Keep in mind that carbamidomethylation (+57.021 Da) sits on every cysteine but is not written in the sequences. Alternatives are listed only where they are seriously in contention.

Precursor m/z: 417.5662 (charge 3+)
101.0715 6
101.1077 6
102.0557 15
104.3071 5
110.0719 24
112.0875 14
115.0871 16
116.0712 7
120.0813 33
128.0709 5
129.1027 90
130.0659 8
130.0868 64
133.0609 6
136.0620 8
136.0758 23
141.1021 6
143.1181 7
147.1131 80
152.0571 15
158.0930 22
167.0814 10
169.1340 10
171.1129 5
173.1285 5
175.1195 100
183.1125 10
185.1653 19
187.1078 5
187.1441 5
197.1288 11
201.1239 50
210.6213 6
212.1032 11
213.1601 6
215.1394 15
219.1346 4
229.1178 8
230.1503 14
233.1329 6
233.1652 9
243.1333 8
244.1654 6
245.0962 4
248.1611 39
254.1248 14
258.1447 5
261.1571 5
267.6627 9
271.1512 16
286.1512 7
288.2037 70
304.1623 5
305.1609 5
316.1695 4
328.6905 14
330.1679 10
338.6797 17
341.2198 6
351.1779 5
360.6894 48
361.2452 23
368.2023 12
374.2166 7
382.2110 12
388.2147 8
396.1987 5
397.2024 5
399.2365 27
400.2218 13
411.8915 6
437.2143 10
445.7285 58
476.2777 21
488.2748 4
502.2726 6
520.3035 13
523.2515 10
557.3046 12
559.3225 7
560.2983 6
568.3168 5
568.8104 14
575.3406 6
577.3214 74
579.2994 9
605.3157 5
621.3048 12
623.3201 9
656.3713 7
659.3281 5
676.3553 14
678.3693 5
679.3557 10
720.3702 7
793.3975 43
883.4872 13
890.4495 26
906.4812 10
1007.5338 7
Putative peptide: PNRPPNVDLTK (confident, 99%)
Formula: C54H91N17O17
Calculated monoisotopic mass: 1249.6779 Da
Explained intensity: 42%
Organism: Homo sapiens
Measured neutral mass: 1249.677 Da
Fragment annotation: y1 = 147.1131; y2 = 248.1611; y3 = 361.2452; y4 = 476.2777; y5 = 575.3406; y8 = 883.4872; y9++ = 520.3035; y10++ = 577.3214; b2 = 212.1032; b3 = 368.2023; b4++ = 233.1329; b6 = 676.3553; b6++ = 338.6797; b7++ = 388.2147; b8 = 890.4495; b8++ = 445.7285; b9++ = 502.2726; y1-H2O = 129.1027; y1-NH3 = 130.0868; y2-H2O = 230.1503; y2-NH3++ = 116.0712; y10-H2O++ = 568.3168; y10-NH3++ = 568.8104; b3-NH3 = 351.1779; b6-NH3 = 659.3281; b6-NH3++ = 330.1679; b8-NH3++ = 437.2143; p-NH3+++ = 411.8915; internal-PPNVD = 523.2515; immonium K = 101.1077; immonium R-NH3 = 112.0875

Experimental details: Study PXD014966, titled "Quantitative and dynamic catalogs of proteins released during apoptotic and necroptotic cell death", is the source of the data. Species: Homo sapiens. Recorded for this sample: time: 7 h; method: label-free. Proteins were cut into peptides with trypsin. Method used for fragmentation: HCD.